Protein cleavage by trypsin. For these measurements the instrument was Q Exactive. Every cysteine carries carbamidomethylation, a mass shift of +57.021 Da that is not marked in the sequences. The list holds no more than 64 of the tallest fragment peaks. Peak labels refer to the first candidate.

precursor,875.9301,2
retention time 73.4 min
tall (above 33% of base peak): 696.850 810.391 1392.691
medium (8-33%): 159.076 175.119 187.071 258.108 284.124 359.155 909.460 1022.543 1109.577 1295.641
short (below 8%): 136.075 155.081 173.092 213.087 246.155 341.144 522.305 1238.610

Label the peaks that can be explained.
136.075 is Imm-Y, 155.081 is int PG, 159.076 is a2, 173.092 is int AT, 175.119 is y1, 187.071 is b2, 246.155 is y2, 258.108 is b3, 284.124 is int PGQ[+0.9840], 341.144 is b4-H2O, 359.155 is b4, 522.305 is y4, 696.850 is y12++, 810.391 is y6, 909.460 is y7, 1022.543 is y8, 1109.577 is y9, 1238.610 is y10, 1295.641 is y11, 1392.691 is y12

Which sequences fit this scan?
N[+0.9840]AATPGQ[+0.9840]SLVCQYLAR
Posterior probability: 98%